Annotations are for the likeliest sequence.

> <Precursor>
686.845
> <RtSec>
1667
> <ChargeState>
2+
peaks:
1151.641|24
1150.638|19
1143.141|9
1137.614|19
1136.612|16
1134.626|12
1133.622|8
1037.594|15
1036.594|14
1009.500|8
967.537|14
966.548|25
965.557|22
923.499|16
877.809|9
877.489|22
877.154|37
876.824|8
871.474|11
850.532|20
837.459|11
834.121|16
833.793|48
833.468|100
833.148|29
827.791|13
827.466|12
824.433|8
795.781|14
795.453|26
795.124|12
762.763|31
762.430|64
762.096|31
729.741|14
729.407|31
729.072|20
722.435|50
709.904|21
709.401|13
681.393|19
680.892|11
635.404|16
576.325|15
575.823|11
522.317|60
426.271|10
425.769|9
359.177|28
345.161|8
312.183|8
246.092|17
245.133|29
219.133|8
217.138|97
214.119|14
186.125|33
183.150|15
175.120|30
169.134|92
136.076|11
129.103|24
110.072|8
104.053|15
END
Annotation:
175.120  y(1) +R
1009.500  y(8)
136.076  Y immonium
Candidate: LSYTQDEITFR (prob. 60%)
Neutral mass: 1371.675 Da
Likely interfering peptide: IMNVVGRPVDELGPINADKSLPIHR, charge 4, m/z 685.88; its peaks: b(2) 245.133, b(3) 359.177, y(4) 522.317, y(6) 722.435, y(8) 965.557, y(9) 1036.594, y(10) 1150.638

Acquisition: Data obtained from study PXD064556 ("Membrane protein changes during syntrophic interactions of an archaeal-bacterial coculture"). Species in the dataset: Nitratidesulfovibrio vulgaris str. Hildenborough and Methanococcus maripaludis S2. Sample details: material: whole cells; medium: CCMA medium, anaerobic, 37 °C; time: stationary phase. The digest was prepared with trypsin. MS2 spectra: HCD, acquired on Orbitrap Exploris 480.